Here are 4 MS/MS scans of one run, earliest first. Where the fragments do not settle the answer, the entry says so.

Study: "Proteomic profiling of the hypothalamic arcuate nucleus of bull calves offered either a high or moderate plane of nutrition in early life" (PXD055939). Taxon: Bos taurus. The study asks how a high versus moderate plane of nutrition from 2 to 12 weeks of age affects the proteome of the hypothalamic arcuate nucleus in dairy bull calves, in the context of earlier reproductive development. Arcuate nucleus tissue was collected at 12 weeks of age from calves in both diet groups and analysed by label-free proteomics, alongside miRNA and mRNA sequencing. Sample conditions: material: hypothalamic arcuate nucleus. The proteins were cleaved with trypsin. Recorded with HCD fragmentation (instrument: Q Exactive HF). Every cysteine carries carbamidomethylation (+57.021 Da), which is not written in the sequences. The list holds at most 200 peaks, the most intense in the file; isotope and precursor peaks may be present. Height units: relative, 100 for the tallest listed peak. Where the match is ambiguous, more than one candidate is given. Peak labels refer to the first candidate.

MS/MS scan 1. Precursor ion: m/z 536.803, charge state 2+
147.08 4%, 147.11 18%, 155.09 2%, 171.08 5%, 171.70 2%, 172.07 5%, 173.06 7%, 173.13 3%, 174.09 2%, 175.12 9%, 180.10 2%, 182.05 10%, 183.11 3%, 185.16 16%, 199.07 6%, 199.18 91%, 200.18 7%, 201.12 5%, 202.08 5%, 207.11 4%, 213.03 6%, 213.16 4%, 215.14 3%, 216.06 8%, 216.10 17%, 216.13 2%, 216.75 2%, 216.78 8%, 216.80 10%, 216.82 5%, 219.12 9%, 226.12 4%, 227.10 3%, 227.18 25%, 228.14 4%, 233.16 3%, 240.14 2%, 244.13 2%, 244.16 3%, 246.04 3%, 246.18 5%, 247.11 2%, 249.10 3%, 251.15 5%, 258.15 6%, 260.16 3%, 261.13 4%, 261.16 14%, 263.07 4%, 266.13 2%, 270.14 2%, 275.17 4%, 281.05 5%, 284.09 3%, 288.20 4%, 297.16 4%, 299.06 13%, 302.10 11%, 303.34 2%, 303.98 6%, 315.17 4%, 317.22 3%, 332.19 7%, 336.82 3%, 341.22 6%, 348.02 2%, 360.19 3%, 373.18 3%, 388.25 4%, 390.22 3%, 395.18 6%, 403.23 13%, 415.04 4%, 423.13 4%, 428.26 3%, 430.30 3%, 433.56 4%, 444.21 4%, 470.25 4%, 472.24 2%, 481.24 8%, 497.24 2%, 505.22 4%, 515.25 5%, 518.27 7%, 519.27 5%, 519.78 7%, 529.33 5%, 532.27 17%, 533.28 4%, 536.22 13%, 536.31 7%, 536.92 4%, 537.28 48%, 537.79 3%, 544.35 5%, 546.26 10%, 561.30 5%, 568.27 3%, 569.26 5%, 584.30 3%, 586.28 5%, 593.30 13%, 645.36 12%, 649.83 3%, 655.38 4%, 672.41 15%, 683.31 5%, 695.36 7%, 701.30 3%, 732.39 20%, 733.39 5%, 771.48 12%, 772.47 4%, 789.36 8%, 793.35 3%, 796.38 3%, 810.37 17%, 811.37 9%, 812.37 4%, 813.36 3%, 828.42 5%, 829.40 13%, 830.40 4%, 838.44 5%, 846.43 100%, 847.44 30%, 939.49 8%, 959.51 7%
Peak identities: 147.11: y1 +K; 261.16: y2 +N; 332.19: y3 +A; 403.23: y4 +A; 532.27: y5 +E; 645.36: y6 +L; 732.39: y7 +S; 846.43: y8 +N; 959.51: y9 +I; 227.18: b2 +LI; 341.22: b3 +N; 244.13: y2-NH3; 315.17: y3-NH3; 515.25: y5-NH3; 828.42: y8-H2O; 829.40: y8-NH3; 199.18: a2; 173.13: SL-CO internal; 174.09: NS-CO internal; 183.11: SL-H2O internal; 201.12: SL internal; 202.08: NS internal; 228.14: IN internal; 444.21: NSLE internal; 200.18: a2 isotope; 533.28: y5 isotope; 733.39: y7 isotope; 830.40: y8-NH3 isotope; 847.44: y8 isotope
Peptide: LINSLEAANK
Match confidence: 99%
Alternatives: n/a
Mods: none

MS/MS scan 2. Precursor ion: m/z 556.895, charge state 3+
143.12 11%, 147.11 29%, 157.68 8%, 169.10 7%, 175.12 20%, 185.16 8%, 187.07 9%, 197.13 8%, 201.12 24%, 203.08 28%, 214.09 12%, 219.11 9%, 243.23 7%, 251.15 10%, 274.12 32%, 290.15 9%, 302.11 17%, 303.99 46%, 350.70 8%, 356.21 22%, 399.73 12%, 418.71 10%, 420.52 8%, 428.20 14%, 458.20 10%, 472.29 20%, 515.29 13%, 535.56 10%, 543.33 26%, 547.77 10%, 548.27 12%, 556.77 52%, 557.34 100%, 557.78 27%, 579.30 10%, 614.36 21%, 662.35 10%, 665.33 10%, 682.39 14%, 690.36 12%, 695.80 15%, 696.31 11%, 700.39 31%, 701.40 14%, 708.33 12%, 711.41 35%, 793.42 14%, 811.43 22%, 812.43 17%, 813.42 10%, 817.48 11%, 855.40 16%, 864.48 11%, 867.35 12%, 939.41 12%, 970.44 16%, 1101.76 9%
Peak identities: 175.12: y1 +R; 579.30: y4 +EM[Oxidation]K; 290.15: y4++; 708.33: y5 +E; 855.40: y6 +F; 428.20: y6++; 970.44: y7 +D; 695.80: y11++; 535.56: p-CH4SO+++; 696.31: y11++ isotope
Peptide: M[Oxidation]MGSEFDFEEM[Oxidation]KR
Match confidence: 45%
Alternatives: MM[Oxidation]GSEFDFEEM[Oxidation]KR, probability 45%

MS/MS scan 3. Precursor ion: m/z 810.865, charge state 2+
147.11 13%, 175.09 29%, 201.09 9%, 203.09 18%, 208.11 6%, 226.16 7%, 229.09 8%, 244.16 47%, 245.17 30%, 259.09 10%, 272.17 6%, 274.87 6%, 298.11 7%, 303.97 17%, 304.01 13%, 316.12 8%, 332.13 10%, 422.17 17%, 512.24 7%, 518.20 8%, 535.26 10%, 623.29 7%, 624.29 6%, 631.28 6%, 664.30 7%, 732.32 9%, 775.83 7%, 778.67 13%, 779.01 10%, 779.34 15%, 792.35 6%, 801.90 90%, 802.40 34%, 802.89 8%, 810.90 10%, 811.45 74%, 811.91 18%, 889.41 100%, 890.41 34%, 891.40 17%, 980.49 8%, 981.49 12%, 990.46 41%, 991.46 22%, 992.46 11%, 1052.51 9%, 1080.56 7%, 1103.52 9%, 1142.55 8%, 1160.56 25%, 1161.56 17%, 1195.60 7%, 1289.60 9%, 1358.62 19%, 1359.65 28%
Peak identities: 147.11: y1 +K; 422.17: y3 +CD; 535.26: y4 +I; 664.30: y5 +E; 792.35: y6 +Q; 889.41: y7 +P; 990.46: y8 +T; 1103.52: y9 +L; 1160.56: y10 +G; 1289.60: y11 +E; 203.09: b2 +AM; 332.13: b3 +E; 518.20: b5 +EG; 631.28: b6 +L; 732.32: b7 +T; 1142.55: y10-H2O; 175.09: a2; 259.09: EE internal; 890.41: y7 isotope; 991.46: y8 isotope; 992.46: y8 2nd isotope; 1161.56: y10 isotope
Peptide: AMEEGLTPQEICDK
Match confidence: 99%
Alternatives: n/a
Mods: only the fixed ones

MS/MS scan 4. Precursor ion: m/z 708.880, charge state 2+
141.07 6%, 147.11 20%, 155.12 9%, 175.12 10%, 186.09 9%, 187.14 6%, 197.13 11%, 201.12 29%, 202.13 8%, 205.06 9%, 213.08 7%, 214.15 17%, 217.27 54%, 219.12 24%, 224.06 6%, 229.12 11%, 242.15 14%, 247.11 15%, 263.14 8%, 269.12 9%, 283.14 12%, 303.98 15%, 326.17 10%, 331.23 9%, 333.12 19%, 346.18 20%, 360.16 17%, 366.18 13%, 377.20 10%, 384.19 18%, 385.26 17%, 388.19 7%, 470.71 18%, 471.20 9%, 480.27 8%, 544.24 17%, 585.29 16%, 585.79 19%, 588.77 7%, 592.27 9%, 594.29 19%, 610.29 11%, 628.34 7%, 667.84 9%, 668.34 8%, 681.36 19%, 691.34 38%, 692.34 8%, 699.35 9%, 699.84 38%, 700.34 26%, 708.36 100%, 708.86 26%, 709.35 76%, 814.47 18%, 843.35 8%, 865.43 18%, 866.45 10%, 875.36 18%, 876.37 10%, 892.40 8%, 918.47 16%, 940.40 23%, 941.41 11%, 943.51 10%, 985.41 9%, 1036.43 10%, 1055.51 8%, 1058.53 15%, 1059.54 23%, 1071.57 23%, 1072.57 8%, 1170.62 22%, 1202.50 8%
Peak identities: 175.12: y1 +R; 385.26: y3 +PL; 814.47: y7; 943.51: y8 +E; 1071.57: y9 +Q; 1170.62: y10 +V; 247.11: b2 +M[Oxidation]V; 346.18: b3 +V; 219.12: a2; 1072.57: y9 isotope
Peptide: M[Oxidation]VVQESQLTPLR
Match confidence: 90%
Alternatives: n/a
Mods: oxidation on M1